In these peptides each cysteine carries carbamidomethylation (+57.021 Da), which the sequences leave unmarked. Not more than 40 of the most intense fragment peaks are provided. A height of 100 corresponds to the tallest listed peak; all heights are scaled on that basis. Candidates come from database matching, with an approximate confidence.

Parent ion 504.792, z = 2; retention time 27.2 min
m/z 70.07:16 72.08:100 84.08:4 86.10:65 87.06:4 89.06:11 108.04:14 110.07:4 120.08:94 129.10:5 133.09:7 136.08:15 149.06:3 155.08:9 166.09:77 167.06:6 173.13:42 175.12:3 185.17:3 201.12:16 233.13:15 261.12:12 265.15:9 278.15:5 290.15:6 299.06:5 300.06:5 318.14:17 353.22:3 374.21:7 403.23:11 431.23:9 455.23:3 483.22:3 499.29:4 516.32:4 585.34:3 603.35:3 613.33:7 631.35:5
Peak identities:
imm(P)	70.07
imm(V)	72.08
imm(L/I)	86.10
imm(F)	120.08
imm(Y)	136.08
int. GP	155.08
y1+	166.09
a2+	173.13
b2+	201.12
int. PY-CO	233.13
int. PY	261.12
y2+	265.15
int. GPY	318.14
b4-H2O+	353.22
int. PYL	374.21
int. LGPY	431.23
a6+	603.35
b6-H2O+	613.33
b6+	631.35
Rank 1: SLLGPYLVF, probability 95%
Modifications: none
Calculated monoisotopic mass: 1007.5692 Da
Bond coverage: 4 of 8
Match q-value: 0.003
Protein match: RNA cytidine acetyltransferase (NAT10, Q9H0A0)
Residues: 400-408
Organism: Homo sapiens
Observed mass: 1007.569 Da
Termini: one end was not made by the enzyme
Stretches of unproven order: S1-L2, L3-Y6

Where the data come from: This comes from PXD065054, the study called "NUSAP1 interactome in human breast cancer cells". Taxonomy: Homo sapiens. The peptides result from digestion with trypsin. Peptides were fragmented with HCD and the spectra were recorded on Q Exactive HF.